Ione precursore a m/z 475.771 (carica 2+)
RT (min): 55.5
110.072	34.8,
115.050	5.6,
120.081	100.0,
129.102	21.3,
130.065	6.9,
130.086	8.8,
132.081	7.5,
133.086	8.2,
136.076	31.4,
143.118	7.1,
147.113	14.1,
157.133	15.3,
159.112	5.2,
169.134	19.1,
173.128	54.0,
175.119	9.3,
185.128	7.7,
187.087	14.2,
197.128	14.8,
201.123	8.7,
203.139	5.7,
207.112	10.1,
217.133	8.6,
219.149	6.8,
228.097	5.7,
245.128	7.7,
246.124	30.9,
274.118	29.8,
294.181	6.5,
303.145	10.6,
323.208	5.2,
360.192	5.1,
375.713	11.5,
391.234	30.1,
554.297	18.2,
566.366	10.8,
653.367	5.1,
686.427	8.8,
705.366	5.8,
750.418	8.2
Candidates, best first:
  SLPVYPFK	0.99
Modifications: none; Formula: C48H71N9O11; Intensity explained: 60%; Bond coverage: 6 of 7; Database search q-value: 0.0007; Protein match: RNA helicase (l(2)37Cb, Q9VIZ3); Residues: 251-258; Taxon: Drosophila melanogaster; Observed mass: 949.527 Da; Stretches of unproven order: S1-L2
Peak identities: immonium F 120.081; y1-H2O 129.102; y1-NH3 130.086; immonium Y 136.076; y1 147.113; internal PV-CO 169.134; a2 173.128; internal PV 197.128; b2 201.123; internal PF-CO 217.133; internal PF 245.128; y2 294.181; internal PVY 360.192; y6²⁺ 375.713; y3 391.234; y4 554.297; y5 653.367; y6 750.418

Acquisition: Sample species: Drosophila melanogaster. Digestion: trypsin. Spectra were acquired by HCD fragmentation; the instrument was Q Exactive.